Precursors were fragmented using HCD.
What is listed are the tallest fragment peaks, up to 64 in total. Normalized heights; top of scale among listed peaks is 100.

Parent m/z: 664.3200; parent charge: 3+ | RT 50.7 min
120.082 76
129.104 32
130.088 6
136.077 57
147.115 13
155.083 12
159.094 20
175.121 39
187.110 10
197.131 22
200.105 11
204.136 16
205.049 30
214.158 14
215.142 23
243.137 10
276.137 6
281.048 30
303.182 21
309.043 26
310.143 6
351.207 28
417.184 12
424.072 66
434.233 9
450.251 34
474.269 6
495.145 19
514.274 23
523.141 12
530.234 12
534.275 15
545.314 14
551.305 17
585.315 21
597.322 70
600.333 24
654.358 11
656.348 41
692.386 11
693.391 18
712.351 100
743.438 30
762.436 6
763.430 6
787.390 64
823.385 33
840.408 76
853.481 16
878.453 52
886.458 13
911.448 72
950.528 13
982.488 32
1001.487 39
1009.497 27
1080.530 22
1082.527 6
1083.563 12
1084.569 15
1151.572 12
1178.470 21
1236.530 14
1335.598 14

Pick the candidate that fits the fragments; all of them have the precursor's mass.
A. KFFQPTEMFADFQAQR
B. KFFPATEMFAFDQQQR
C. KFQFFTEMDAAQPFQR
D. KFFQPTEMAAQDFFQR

Answer: D

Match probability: 0.90
Annotation: 712.351 y_5+, 120.082 imm. F, 840.408 y_6+, 911.448 y_7+, 597.322 y_4+, 878.453 b_7+, 175.121 y_1+, 450.251 y_3+, 823.385 y_6-NH3+, 982.488 y_8+, 1009.497 b_8+, 1080.530 b_9+, 303.182 y_2+, 551.305 b_4+, 534.275 b_4-NH3+, 530.234 PTEMA internal, 1151.572 b_10+, 200.105 AQ internal, 276.137 FQ internal